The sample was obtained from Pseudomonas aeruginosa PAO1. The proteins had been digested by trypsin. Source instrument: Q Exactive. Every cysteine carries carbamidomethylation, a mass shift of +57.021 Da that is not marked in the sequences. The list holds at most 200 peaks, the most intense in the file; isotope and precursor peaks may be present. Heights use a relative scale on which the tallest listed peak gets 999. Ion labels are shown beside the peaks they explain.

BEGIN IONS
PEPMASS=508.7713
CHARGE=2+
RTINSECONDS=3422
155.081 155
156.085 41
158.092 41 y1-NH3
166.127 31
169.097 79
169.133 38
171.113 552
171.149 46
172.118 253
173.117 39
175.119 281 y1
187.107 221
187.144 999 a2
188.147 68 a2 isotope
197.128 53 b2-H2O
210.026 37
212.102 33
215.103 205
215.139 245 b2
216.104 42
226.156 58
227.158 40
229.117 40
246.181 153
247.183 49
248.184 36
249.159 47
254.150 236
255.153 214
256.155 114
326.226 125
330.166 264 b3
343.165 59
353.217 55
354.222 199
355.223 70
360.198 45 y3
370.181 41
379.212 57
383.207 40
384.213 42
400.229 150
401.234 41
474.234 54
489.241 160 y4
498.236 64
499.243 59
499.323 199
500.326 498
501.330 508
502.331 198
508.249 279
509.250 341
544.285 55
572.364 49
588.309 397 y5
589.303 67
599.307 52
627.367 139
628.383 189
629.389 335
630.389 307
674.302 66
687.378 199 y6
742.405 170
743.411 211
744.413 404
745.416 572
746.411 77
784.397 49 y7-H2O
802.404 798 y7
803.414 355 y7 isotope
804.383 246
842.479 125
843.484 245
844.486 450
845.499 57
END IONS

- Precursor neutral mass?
  The neutral mass is 1015.528 Da, from (m/z − 1.00728) × 2.

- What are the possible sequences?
  1. TLDVVEANR (99%)

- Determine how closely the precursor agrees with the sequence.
  m/z calculated: 508.7722. Resulting error: -1.7 ppm.

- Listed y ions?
  y1, y3, y4, y5, y6 and y7.

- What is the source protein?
  diguanylate cyclase (PA4843, Q9HUW7), residues 77 to 85.

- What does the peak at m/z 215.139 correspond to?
  That's b2 at m/z 215.139, in other words the first 2 residues (TL), charge 1+.